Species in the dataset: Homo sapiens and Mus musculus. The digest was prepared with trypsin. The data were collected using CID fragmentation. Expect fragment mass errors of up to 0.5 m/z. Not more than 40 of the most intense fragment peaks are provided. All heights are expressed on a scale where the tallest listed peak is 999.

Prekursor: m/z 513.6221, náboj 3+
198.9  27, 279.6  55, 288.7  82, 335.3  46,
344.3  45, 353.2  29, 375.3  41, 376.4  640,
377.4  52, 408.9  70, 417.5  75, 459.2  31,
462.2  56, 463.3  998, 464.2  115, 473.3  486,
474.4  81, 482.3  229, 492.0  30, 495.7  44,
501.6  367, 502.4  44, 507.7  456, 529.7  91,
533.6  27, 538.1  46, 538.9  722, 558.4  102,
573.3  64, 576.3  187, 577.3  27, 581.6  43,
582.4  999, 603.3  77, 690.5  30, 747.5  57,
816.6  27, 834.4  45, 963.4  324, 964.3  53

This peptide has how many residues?
It contains 10 residues.

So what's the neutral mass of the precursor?
The expression (m/z − 1.00728) × 3 evaluates to 1537.844 Da.

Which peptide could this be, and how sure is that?
(tmt)-IMESGSELSK(tmt) [secure, 99%]

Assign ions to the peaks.
y1 = 376.4, y2 = 463.3, y3 = 576.3, y3^2 = 288.7, y4^2 = 353.2, y8^2 = 533.6, b3 = 603.3, b4 = 690.5, b5 = 747.5, b6 = 834.4, b7 = 963.4, b7^2 = 482.3, b8^2 = 538.9, b9^2 = 582.4, y3-18 = 558.4, b7-18^2 = 473.3, b8-18^2 = 529.7, b9-18^2 = 573.3, prec-18^3 = 507.7, y1 13C = 377.4, y2 13C = 464.2, y3 13C = 577.3, b7 13C = 964.3

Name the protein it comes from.
CCR4-NOT transcription complex subunit 9 (CNOT9, Q92600, Homo sapiens), residues 170 to 179; the same sequence is also encoded elsewhere (other genes: 1).

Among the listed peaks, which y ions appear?
y1, y2, y3, y4 and y8.